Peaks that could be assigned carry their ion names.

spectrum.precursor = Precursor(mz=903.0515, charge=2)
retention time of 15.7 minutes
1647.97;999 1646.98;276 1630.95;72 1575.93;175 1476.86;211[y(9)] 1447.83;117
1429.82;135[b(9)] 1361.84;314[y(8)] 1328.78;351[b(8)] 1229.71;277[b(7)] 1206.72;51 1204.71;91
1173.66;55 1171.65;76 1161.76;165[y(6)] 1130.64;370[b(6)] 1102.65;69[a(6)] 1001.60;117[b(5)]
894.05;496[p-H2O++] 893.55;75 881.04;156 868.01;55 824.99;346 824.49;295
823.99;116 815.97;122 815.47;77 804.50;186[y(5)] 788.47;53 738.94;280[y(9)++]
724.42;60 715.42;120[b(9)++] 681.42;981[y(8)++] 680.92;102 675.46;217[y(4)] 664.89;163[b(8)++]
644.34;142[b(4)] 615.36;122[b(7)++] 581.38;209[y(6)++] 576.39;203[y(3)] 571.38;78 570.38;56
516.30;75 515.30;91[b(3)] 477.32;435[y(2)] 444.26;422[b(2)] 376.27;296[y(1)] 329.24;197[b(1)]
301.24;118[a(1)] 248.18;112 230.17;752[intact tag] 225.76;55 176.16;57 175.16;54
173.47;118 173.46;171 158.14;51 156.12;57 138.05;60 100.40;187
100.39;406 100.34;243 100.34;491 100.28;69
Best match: [+229.1629]-VDAEK[+229.1629]EVVTK[+229.1629]
Confidence: 0.99
PTMs: a TMT 6/10/11-plex tag on the N-terminus, a TMT 6/10/11-plex tag on K5 and a TMT 6/10/11-plex tag on K10; Chemical formula: C72[13C]12H144N15[15N]3O24; Error: -1.7 ppm

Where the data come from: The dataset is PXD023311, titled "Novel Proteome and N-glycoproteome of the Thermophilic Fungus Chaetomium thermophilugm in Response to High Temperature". Sample from Thermochaetoides thermophila. Recorded for this sample: strain: CGMCC 3.17990; material: mycelium; medium: CCM medium; time: 3 days growth; temperature: 30, 50 and 55 °C mixed in one TMT set; fraction: 14. Digestion: trypsin. Setup: Q Exactive Plus, HCD.